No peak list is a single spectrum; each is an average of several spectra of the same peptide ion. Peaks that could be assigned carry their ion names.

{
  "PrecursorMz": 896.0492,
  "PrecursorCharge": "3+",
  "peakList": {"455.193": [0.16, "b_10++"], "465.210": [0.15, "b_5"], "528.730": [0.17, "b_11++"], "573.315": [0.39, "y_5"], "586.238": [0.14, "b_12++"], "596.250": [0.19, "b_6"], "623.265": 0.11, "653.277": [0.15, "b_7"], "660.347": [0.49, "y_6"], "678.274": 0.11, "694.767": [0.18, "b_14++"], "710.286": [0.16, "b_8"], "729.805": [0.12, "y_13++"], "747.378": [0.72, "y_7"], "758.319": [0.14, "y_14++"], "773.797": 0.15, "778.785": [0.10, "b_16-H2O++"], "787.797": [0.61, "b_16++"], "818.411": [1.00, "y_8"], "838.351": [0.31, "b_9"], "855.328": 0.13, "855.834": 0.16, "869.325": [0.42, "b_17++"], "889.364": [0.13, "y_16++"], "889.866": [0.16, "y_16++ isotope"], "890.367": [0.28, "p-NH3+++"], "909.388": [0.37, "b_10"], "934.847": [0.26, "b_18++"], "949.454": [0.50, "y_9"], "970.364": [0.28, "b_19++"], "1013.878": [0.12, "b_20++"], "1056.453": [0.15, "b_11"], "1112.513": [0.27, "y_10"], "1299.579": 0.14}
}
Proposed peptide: NHAAAMGGQAFDGC[+57.0215]GEYMASSPDTLK
ID confidence: near certain
Modified residues: carbamidomethylation on C14; Chemical formula: C111H168N32O40S3; Theoretical neutral mass: 2685.1258 Da; Explained intensity: 91%; Bond coverage: 16 of 25; Stretches of unproven order: N1-A5, G15-E16, P22-K26

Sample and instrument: The sample under study is from Zea mays. Fragmentation by CID.